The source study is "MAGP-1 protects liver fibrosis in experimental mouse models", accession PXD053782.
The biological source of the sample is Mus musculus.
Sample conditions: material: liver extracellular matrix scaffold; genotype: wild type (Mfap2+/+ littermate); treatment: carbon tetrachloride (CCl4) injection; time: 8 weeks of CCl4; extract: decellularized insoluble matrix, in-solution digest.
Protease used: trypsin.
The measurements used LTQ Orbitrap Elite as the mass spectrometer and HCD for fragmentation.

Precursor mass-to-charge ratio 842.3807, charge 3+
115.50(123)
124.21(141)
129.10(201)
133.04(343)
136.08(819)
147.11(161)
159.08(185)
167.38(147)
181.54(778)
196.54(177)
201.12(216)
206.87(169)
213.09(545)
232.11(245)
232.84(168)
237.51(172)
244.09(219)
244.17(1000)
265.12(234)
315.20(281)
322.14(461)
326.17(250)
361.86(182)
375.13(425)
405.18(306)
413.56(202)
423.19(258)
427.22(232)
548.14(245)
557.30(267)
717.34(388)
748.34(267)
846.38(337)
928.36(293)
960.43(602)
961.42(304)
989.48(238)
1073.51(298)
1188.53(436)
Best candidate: TGYTPDITGTAC[+57.0215]VDLNEC[+57.0215]NQAPK
Posterior probability: 0.99
Mods: carbamidomethylation on C12 and carbamidomethylation on C18 | Molecular formula: C104H165N29O40S2 | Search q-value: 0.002
What each peak is:
115.50(123) ?
124.21(141) ?
129.10(201) y1-H2O
133.04(343) imm. C(cam)
136.08(819) imm. Y
147.11(161) y1
159.08(185) b2
167.38(147) ?
181.54(778) ?
196.54(177) ?
201.12(216) ?
206.87(169) ?
213.09(545) internal PD
232.11(245) ?
232.84(168) ?
237.51(172) ?
244.09(219) internal NE
244.17(1000) y2
265.12(234) internal YT
315.20(281) y3
322.14(461) b3
326.17(250) internal PDI
361.86(182) ?
375.13(425) internal C[+57.0215]VD
405.18(306) b4-H2O
413.56(202) ?
423.19(258) b4
427.22(232) internal TPDI
548.14(245) ?
557.30(267) y5
717.34(388) y6
748.34(267) b7
846.38(337) y7
928.36(293) ?
960.43(602) y8
961.42(304) ?
989.48(238) ?
1073.51(298) y9
1188.53(436) y10